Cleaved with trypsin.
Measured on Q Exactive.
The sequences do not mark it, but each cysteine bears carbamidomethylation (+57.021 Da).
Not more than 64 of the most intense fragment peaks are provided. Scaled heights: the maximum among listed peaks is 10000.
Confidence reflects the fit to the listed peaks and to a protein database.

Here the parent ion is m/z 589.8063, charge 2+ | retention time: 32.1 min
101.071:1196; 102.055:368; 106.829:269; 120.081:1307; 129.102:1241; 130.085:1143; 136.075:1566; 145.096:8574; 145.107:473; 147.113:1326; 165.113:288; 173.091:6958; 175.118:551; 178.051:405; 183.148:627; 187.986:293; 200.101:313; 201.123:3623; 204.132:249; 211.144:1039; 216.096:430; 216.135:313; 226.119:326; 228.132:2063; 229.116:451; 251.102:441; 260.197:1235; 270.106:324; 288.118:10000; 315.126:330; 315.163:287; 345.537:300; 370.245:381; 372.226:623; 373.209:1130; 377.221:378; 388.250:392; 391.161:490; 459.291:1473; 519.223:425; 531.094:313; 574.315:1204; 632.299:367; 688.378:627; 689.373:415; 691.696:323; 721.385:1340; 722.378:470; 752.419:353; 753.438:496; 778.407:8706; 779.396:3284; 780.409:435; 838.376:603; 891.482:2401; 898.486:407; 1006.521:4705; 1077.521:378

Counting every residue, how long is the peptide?
The peptide has 11 residues.

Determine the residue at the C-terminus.
K = lysine.

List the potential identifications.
{"TADIGFDAQLK": "99%"}

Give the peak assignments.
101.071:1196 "immonium Q"; 102.055:368 "unknown"; 106.829:269 "unknown"; 120.081:1307 "immonium F"; 129.102:1241 "y1-H2O"; 130.085:1143 "y1-NH3"; 136.075:1566 "unknown"; 145.096:8574 "a2"; 145.107:473 "unknown"; 147.113:1326 "y1"; 165.113:288 "unknown"; 173.091:6958 "b2"; 175.118:551 "unknown"; 178.051:405 "unknown"; 183.148:627 "unknown"; 187.986:293 "unknown"; 200.101:313 "int AQ"; 201.123:3623 "int DI-CO"; 204.132:249 "unknown"; 211.144:1039 "unknown"; 216.096:430 "unknown"; 216.135:313 "unknown"; 226.119:326 "unknown"; 228.132:2063 "unknown"; 229.116:451 "int DI"; 251.102:441 "unknown"; 260.197:1235 "y2"; 270.106:324 "b3-H2O"; 288.118:10000 "b3"; 315.126:330 "int DAQ"; 315.163:287 "unknown"; 345.537:300 "unknown"; 370.245:381 "y3-H2O"; 372.226:623 "unknown"; 373.209:1130 "unknown"; 377.221:378 "unknown"; 388.250:392 "y3"; 391.161:490 "int GFDA"; 459.291:1473 "y4"; 519.223:425 "unknown"; 531.094:313 "unknown"; 574.315:1204 "y5"; 632.299:367 "unknown"; 688.378:627 "unknown"; 689.373:415 "unknown"; 691.696:323 "unknown"; 721.385:1340 "y6"; 722.378:470 "unknown"; 752.419:353 "unknown"; 753.438:496 "unknown"; 778.407:8706 "y7"; 779.396:3284 "unknown"; 780.409:435 "unknown"; 838.376:603 "unknown"; 891.482:2401 "y8"; 898.486:407 "unknown"; 1006.521:4705 "y9"; 1077.521:378 "unknown"